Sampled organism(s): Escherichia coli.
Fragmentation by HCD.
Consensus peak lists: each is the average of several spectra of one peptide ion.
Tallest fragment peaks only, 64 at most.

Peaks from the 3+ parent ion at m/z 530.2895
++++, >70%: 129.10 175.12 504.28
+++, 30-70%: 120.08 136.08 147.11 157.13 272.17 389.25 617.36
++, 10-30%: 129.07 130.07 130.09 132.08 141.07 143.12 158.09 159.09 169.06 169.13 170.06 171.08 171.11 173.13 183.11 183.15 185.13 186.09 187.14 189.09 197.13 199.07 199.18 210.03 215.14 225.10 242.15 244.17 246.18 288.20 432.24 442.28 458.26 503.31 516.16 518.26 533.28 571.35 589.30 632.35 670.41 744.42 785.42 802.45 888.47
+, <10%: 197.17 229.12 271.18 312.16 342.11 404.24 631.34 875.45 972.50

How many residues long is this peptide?
14 residues in total.

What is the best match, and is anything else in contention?
KISELSEGQIDTLR
ID confidence: almost certain

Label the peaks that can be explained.
y1-NH3 (158.09); y1 (175.12); y2-NH3 (271.18); y2 (288.20); y3 (389.25); b4 (458.26); y4 (504.28); b5 (571.35); y5 (617.36); y7-NH3 (785.42); y7 (802.45); b9 (972.50)

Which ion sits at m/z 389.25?
m/z 389.25 represents y3, namely the last 3 residues (TLR), charge 1+.

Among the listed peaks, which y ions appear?
y1, y2, y3, y4, y5 and y7.

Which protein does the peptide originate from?
Small ribosomal subunit protein uS13 (rpsM, P0A7S9), residues 44 to 57.